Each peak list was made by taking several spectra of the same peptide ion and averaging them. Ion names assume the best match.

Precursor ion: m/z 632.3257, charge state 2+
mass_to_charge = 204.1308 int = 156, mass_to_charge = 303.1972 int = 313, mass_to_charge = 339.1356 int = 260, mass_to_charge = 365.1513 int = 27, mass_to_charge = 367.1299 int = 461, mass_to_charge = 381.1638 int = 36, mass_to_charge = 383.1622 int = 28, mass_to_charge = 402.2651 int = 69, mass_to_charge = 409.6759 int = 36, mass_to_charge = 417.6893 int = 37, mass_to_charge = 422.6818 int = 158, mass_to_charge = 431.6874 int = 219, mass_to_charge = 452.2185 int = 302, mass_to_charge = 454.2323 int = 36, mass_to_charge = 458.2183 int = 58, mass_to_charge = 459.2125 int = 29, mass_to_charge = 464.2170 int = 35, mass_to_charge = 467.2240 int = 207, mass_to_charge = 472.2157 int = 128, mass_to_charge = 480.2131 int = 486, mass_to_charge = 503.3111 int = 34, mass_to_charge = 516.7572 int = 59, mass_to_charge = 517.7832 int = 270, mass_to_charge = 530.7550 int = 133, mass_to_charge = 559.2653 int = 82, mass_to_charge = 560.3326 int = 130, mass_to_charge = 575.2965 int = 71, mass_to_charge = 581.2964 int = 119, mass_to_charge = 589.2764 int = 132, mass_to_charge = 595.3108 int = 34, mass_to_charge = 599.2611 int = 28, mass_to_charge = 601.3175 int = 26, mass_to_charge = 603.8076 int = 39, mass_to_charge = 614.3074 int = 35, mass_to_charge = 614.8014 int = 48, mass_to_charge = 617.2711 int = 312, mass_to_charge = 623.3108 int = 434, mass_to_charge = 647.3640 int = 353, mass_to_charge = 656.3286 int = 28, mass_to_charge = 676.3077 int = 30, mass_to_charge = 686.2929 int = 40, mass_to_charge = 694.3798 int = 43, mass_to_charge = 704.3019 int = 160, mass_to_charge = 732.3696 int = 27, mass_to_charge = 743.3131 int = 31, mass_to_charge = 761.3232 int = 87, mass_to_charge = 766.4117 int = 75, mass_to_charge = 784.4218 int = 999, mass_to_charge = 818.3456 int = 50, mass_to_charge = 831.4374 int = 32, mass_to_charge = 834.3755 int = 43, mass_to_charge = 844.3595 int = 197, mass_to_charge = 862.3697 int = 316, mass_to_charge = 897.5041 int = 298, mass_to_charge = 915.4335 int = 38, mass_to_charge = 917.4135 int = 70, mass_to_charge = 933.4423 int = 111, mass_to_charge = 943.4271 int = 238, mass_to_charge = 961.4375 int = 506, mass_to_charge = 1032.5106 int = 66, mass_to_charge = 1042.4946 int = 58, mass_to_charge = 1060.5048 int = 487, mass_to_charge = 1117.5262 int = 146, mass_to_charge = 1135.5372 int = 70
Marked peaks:
204.1308 y2
303.1972 y3
339.1356 a4
367.1299 b4
381.1638 b8++
383.1622 int. HSGT
402.2651 y4
422.6818 b9-H2O++
431.6874 b9++
452.2185 a5
472.2157 b10-H2O++
480.2131 b5
503.3111 y5
517.7832 y10++
530.7550 b11++
559.2653 b12++
560.3326 y6
575.2965 y11++
589.2764 a6
599.2611 b6-H2O
603.8076 y12++
617.2711 b6
623.3108 prec-H2O++
647.3640 y7
676.3077 a7
686.2929 b7-H2O
704.3019 b7
743.3131 b8-H2O
761.3232 b8
766.4117 y8-H2O
784.4218 y8
834.3755 a9
844.3595 b9-H2O
862.3697 b9
897.5041 y9
933.4423 a10
943.4271 b10-H2O
961.4375 b10
1032.5106 a11
1042.4946 b11-H2O
1060.5048 b11
1117.5262 b12
What it could be:
  GGDHIHSGTVVGK (prob. 99%)
Modified residues: none
Calculated monoisotopic mass: 1262.6367 Da
Explained intensity: 88%
Bonds covered: 12 of 12
Protein: Ribulose bisphosphate carboxylase large chain (rbcL, P00874)
Location: 322-334
Species: Zea mays
Order taken from the database: none

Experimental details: Derived from Zea mays. The peptide ions were fragmented by CID.